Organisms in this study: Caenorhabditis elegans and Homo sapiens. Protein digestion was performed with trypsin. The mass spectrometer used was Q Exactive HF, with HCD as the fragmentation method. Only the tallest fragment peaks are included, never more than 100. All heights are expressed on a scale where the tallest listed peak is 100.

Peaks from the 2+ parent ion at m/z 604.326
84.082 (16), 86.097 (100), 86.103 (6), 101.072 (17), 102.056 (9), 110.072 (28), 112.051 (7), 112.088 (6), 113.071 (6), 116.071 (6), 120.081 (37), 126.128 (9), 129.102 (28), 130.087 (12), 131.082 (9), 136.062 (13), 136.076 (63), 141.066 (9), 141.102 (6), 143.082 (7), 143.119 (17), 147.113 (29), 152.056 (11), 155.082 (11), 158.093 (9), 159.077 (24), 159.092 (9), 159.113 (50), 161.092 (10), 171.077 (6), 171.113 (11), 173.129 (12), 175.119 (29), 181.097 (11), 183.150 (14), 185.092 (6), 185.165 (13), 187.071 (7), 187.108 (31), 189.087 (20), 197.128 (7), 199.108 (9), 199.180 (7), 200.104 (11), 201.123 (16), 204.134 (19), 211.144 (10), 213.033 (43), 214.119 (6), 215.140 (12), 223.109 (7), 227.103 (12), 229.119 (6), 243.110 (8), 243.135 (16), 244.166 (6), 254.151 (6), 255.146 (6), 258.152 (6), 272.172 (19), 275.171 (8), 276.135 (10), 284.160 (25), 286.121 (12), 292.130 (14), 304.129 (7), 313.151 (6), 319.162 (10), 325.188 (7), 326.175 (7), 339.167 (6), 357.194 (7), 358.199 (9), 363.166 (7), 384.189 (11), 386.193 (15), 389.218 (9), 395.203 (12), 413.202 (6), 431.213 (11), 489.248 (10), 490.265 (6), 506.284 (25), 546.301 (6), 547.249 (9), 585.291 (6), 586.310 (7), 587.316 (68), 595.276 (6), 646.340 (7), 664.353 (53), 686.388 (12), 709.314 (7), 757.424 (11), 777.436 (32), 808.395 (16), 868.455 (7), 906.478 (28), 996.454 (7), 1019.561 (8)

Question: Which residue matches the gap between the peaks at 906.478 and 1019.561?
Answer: With a residue mass of 113.084, leucine or isoleucine (L/I) matches the gap of 113.083.

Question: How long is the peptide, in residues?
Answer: Its length is 11 residues.

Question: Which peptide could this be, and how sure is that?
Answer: TSIELGTPHPR
Posterior probability: 99%

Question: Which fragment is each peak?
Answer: 175.119: y1+, 272.172: y2+, 506.284: y4+, 664.353: y6+, 777.436: y7+, 389.218: y7++, 906.478: y8+, 1019.561: y9+, 189.087: b2+, 431.213: b4+, 158.093: y1-NH3+, 255.146: y2-NH3+, 646.340: y6-H2O+, 171.077: b2-H2O+, 284.160: b3-H2O+, 413.202: b4-H2O+, 161.092: a2+, 86.097: imm L/I, 102.056: imm E, 110.072: imm H, 112.088: imm R-NH3

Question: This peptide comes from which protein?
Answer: Vinculin (deb-1, P19826, Caenorhabditis elegans), residues 290 to 300.

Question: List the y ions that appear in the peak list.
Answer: y1, y2, y4, y6, y7, y8 and y9.

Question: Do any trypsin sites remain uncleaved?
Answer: No.

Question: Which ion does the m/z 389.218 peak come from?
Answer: For m/z 389.218, the assignment is y7++: the last 7 residues (LGTPHPR), charge 2+.